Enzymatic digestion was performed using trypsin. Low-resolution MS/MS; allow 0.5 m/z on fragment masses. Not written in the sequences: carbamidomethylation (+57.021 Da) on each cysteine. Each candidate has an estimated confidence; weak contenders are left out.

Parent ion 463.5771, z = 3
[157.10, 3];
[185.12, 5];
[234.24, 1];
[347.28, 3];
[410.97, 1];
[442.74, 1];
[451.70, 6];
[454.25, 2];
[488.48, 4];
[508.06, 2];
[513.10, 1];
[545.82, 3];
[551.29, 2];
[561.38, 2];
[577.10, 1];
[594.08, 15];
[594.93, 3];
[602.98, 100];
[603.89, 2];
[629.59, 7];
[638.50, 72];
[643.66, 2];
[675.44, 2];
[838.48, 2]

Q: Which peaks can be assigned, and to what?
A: {"y_10++": 602.98, "y_11++": 638.50, "y_10-H2O++": 594.08, "y_11-H2O++": 629.59, "b_2": 185.12, "y_8++": 488.48, "a_2": 157.10, "y_9++": 545.82, "y_3": 347.28, "y_5": 561.38, "b_5": 551.29, "y_6": 675.44, "y_7": 838.48}

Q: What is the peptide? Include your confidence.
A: {"LANDHYNTLISK": "99%"}

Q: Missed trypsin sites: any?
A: None were missed.

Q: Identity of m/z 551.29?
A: Identity of m/z 551.29: b_5 - the first 5 residues (LANDH), charge 1+.